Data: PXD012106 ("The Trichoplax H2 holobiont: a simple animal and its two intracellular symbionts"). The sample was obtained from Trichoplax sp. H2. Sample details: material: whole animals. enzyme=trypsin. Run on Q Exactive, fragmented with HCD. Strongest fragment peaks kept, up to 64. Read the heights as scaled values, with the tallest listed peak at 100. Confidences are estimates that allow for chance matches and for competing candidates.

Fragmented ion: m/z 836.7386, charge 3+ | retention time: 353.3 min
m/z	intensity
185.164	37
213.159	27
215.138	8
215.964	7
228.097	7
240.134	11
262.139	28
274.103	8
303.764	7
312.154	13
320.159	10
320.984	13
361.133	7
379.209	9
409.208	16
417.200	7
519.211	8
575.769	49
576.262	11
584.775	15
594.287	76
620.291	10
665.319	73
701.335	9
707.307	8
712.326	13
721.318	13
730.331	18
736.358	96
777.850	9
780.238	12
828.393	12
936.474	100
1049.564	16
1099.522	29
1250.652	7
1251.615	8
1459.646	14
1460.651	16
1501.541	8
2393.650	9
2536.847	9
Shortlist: {"VLTAAHC[+57.0215]TSGTSASDITVAAGQFDK": 0.90}
Modifications: carbamidomethylation on C7
Molecular formula: C105H170N30O39S
Calculated mass: 2507.1962 Da
Bond coverage: 10 of 24
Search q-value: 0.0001
Measured neutral mass: 2507.194 Da
Order not fixed by the main ion series: V1-L2, T3-T11, S12-A13, S14-D15, T17-V18, G21-Q22, D24-K25
Ion assignments:
185.164	37	a2
213.159	27	b2
215.138	8	int. LT
215.964	7	none
228.097	7	none
240.134	11	none
262.139	28	y2
274.103	8	int. ASD
303.764	7	none
312.154	13	none
320.159	10	none
320.984	13	none
361.133	7	int. SASD
379.209	9	none
409.208	16	y3
417.200	7	int. SDIT
519.211	8	none
575.769	49	none
576.262	11	none
584.775	15	b12-H2O^2
594.287	76	y5
620.291	10	b13-H2O^2
665.319	73	y6
701.335	9	none
707.307	8	none
712.326	13	none
721.318	13	b15-H2O^2
730.331	18	b15^2
736.358	96	y7
777.850	9	b16-H2O^2
780.238	12	none
828.393	12	b17-H2O^2
936.474	100	y9
1049.564	16	y10
1099.522	29	b11
1250.652	7	none
1251.615	8	y12
1459.646	14	b15
1460.651	16	b15 iso1
1501.541	8	none
2393.650	9	none
2536.847	9	none